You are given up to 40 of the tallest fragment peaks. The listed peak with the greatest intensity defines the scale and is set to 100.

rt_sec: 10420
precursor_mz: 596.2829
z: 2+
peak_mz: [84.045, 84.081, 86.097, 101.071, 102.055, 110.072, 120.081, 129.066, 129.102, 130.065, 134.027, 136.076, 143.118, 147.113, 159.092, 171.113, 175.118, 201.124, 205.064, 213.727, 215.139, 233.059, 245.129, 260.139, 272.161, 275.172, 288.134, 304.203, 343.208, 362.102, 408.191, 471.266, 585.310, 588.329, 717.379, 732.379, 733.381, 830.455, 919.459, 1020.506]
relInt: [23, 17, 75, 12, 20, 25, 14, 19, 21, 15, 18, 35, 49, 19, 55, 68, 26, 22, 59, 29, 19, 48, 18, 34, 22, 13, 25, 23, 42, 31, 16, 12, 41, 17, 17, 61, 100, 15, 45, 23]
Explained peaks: 147.113 [y1 +K], 275.172 [y2 +Q], 588.329 [y5 +EAL], 717.379 [y6 +E], 830.455 [y7 +L], 233.059 [b2 +C[Carboxymethyl]A], 362.102 [b3 +E], 129.102 [y1-H2O], 134.027 [a1], 205.064 [a2], 84.045 [Imm-E-H2O], 84.081 [Imm-K-NH3], 86.097 [Imm-L/I], 101.071 [Imm-Q], 102.055 [Imm-E]
ID: C[Carboxymethyl]AELEEALQK
Assignment confidence: 99%
Could also be: none
Elemental formula: C49H82N12O20S; Calculated mass: 1190.5489 Da; Intensity explained: 33%; Cleavages seen: 6 of 9; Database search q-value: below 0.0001; Measured neutral mass: 1190.551 Da; Order not shown by the fragments: C1-A2, E6-L8

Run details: Species in the dataset: Callithrix jacchus and Mus musculus. Conditions of this sample: health: normal; time: adult; extract: postsynaptic density fraction. Proteins were cut into peptides with trypsin. Data were collected with HCD fragmentation on Q Exactive HF-X.